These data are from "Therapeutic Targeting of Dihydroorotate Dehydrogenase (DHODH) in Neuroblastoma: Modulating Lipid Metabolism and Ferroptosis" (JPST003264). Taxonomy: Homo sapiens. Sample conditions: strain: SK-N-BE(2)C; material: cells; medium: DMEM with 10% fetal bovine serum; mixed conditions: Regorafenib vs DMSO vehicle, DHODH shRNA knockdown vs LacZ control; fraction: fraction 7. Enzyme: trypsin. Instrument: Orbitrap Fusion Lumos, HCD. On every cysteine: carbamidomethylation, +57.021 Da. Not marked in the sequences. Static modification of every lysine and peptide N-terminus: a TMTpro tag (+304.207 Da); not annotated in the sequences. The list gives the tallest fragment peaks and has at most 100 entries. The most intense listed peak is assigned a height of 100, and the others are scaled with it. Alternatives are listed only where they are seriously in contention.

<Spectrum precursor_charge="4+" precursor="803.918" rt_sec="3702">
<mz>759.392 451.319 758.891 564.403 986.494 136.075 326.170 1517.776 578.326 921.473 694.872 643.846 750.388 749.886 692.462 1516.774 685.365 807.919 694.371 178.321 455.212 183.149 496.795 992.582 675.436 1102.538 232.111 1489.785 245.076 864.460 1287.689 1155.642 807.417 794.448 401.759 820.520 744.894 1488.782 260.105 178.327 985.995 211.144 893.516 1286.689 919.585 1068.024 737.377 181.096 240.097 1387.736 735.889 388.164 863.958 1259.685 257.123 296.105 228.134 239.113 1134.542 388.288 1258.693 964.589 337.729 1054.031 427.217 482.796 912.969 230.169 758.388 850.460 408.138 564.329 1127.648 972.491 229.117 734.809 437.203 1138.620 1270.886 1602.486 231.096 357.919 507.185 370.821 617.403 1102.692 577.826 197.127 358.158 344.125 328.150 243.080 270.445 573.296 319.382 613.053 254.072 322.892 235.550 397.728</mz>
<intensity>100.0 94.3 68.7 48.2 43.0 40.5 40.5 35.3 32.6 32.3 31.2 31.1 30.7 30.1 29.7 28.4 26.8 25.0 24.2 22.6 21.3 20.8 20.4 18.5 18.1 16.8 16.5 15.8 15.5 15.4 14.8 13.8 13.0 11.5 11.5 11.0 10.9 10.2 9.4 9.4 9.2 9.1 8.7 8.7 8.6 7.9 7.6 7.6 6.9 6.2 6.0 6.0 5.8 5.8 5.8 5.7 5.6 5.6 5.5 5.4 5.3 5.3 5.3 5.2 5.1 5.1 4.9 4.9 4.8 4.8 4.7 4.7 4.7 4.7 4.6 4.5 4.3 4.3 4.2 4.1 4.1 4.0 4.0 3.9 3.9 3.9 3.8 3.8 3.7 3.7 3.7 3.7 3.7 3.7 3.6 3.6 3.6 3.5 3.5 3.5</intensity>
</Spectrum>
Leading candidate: RGFEVVYMTEPIDEYCVQQLK
Certainty: 99%
Mods: only the fixed ones | Calculated monoisotopic mass: 3211.6543 Da | Intensity explained: 78% | Cleavages seen: 16 of 20 | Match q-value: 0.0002 | Protein: Heat shock protein HSP 90-beta (HSP90AB1, P08238) | Residues: 506-526 | Organism: Homo sapiens
Peak assignments:
immonium Y 136.075
PI-28 internal 183.149
PI internal 211.144
VQ internal 228.134
EV internal 229.117
TE internal 231.096
CV-28 internal 232.111
DE internal 245.076
QQ internal 257.123
CV internal 260.105
PID internal 326.170
TEP internal 328.150
IDE internal 358.158
CVQ internal 388.164
b4^2 397.728
DEY internal 408.138
y1 451.319
EPID internal 455.212
b6^2 496.795
y2 564.403
b7^2 578.326
b8^2 643.846
y3-17 675.436
b9-18^2 685.365
y3 692.462
b9^2 694.371
b9^2 M+1 694.872
b10-18^2 749.886
b10-18^2 M+1 750.388
b10^2 758.891
b10^2 M+1 759.392
b4 794.448
b11^2 807.417
b11^2 M+1 807.919
y4 820.520
b12^2 863.958
b5 893.516
b13-17^2 912.969
y5 919.585
b13^2 921.473
a6 964.589
b14^2 985.995
b6 992.582
y15-17^2 1102.538
a7 1127.648
b7-17 1138.620
b7 1155.642
a8 1258.693
a8 M+1 1259.685
b8 1286.689
b9 1387.736
a10 1488.782
a10 M+1 1489.785
b10 1516.774
b10 M+1 1517.776